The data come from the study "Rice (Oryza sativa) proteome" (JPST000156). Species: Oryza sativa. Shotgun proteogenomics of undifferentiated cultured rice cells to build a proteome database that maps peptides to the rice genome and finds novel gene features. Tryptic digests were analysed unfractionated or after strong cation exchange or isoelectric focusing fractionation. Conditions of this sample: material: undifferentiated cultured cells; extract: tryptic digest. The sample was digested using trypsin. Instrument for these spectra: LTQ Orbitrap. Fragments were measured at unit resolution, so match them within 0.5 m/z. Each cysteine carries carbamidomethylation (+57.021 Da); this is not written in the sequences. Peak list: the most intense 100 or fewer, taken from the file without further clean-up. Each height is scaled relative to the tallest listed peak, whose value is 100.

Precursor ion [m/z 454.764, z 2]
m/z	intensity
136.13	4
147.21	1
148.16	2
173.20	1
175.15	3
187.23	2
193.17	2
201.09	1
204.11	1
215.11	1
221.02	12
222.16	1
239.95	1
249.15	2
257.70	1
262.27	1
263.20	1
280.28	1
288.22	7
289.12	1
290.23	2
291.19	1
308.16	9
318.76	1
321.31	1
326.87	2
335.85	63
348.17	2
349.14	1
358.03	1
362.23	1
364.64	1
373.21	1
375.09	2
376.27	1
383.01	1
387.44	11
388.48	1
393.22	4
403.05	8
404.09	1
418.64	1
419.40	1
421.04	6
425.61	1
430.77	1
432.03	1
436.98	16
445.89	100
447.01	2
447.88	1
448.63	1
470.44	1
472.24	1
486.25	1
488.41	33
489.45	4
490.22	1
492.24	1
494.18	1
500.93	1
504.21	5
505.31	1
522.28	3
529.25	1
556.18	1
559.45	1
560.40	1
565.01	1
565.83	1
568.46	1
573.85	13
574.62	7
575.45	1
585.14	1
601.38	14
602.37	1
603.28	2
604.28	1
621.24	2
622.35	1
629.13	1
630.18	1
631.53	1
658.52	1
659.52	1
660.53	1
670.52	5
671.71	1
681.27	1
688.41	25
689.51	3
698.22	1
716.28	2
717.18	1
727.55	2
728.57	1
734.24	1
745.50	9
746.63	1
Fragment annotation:
175.15: y1+ +R
288.22: y2+ +L
387.44: y3+ +V
488.41: y4+ +T
601.38: y5+ +L
688.41: y6+ +S
745.50: y7+ +G
221.02: b2+ +YG
308.16: b3+ +S
522.28: b5+ +LT
670.52: y6-H2O+
335.85: y6-H2O++
504.21: b5-H2O+
603.28: b6-H2O+
193.17: a2+
393.22: a4+
445.89: prec-H2O++
388.48: y3+ isotope
489.45: y4+ isotope
505.31: b5-H2O+ isotope
602.37: y5+ isotope
604.28: b6-H2O+ isotope
671.71: y6-H2O+ isotope
689.51: y6+ isotope
746.63: y7+ isotope
Assignment: YGSLTVLR (prob. 99%)
Calculated monoisotopic mass: 907.5127 Da
Share of listed intensity explained: 75%
Backbone bonds with an ion: 7 of 7
Stretches of unproven order: none